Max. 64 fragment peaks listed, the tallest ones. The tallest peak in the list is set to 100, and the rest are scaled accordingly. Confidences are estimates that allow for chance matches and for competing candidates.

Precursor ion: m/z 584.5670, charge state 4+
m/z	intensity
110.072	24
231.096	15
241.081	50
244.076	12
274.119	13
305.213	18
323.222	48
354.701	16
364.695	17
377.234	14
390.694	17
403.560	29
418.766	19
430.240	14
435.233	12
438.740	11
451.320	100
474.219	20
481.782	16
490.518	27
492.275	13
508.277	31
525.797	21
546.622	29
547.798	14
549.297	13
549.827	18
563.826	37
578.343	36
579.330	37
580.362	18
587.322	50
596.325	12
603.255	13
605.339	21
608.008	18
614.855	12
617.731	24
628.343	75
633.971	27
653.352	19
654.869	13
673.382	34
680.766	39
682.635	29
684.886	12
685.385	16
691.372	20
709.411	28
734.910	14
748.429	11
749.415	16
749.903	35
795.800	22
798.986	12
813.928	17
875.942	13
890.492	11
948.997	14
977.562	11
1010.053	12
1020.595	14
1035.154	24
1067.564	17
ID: (+304.21)-EMK(+304.21)EELEEEEK(+304.21) (prob. 99%)
Mods: a TMTpro tag on the N-terminus, a TMTpro tag on K3 and a TMTpro tag on K11
Chemical formula: C82[13C]21H170N16[15N]6O35S
Cleavages seen: 7 of 10
From protein: Rhomboid-related protein 2 (RHBDL2, Q9NX52)
Protein positions: 19-29
Organism: Homo sapiens
Observed mass: 2334.239 Da
Order taken from the database: E1-E4
Labelled peaks:
305.21: intact tag
451.32: y1
563.83: b4 2+
580.36: y2
628.34: b5 2+
684.89: b6 2+
685.39: b6 2+ isotope
709.41: y3
749.42: b7 2+
813.93: b8 2+

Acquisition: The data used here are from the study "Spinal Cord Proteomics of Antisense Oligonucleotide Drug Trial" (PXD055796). Source organism: Homo sapiens. The sample: run type: fraction series; material: spinal cord tissue; extract: high-pH reversed-phase peptide fraction; fraction: 43. The protease here was trypsin. The spectra come from Orbitrap Astral, and fragmentation was by HCD.